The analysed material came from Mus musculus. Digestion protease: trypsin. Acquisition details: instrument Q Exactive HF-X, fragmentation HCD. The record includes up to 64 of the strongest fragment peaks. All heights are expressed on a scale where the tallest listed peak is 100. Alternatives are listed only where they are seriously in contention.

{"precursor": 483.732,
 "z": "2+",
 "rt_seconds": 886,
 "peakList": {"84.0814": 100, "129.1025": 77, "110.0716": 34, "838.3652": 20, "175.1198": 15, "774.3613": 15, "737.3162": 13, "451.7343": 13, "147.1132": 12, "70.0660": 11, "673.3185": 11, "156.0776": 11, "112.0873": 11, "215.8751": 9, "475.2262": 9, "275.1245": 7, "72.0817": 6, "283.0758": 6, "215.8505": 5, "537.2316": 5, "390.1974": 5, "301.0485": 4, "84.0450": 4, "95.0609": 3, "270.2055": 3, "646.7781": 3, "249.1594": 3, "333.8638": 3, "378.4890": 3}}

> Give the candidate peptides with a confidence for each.
KTAEM(ox)NEK
Estimated confidence: 99%

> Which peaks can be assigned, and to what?
84.0450 Imm-E-H2O, 84.0814 Imm-K-NH3, 129.1025 y1-H2O, 147.1132 y1, 390.1974 y3, 451.7343 parent-CH4SO++, 475.2262 parent-NH3++, 537.2316 y4, 673.3185 y6-CH4SO, 737.3162 y6, 774.3613 y7-CH4SO, 838.3652 y7

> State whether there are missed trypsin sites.
1, located after K1.

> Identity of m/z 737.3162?
The ion observed at m/z 737.3162 is y6. It represents the last 6 residues (AEMNEK), charge 1+.